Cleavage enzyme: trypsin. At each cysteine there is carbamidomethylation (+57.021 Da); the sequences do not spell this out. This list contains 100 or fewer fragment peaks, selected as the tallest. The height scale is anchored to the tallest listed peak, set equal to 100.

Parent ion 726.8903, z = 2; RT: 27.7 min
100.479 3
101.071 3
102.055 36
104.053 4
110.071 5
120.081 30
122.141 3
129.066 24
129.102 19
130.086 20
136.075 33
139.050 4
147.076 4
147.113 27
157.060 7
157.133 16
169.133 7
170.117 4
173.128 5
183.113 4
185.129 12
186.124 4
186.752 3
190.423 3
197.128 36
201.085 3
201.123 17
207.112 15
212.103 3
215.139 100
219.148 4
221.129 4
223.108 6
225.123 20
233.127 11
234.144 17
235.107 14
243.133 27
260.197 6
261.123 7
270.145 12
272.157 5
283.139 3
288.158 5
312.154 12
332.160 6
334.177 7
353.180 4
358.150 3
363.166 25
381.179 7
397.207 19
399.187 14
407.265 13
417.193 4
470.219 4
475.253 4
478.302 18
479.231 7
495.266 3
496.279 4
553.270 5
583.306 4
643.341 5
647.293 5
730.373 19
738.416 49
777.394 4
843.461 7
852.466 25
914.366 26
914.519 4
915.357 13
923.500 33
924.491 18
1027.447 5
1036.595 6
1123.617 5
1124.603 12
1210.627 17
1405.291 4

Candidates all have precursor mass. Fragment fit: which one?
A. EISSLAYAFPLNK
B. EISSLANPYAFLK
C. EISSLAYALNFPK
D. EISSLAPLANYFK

Answer: B

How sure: 99%
What each peak is: [(147.113, "y1"), (260.197, "y2"), (407.265, "y3"), (478.302, "y4"), (738.416, "y6"), (852.466, "y7"), (923.500, "y8"), (1036.595, "y9"), (1123.617, "y10"), (1210.627, "y11"), (243.133, "b2"), (417.193, "b4"), (129.102, "y1-H2O"), (130.086, "y1-NH3"), (225.123, "b2-H2O"), (312.154, "b3-H2O"), (399.187, "b4-H2O"), (583.306, "b6-H2O"), (102.055, "a1"), (215.139, "a2"), (157.133, "internal LA-CO"), (173.128, "internal IS-CO"), (183.113, "internal IS-H2O"), (185.129, "internal LA"), (201.123, "internal IS"), (207.112, "internal YA-CO"), (212.103, "internal NP"), (233.127, "internal PY-CO"), (235.107, "internal YA"), (261.123, "internal PY"), (283.139, "internal ANP"), (332.160, "internal PYA"), (479.231, "internal PYAF"), (120.081, "imm(F)"), (136.075, "imm(Y)")]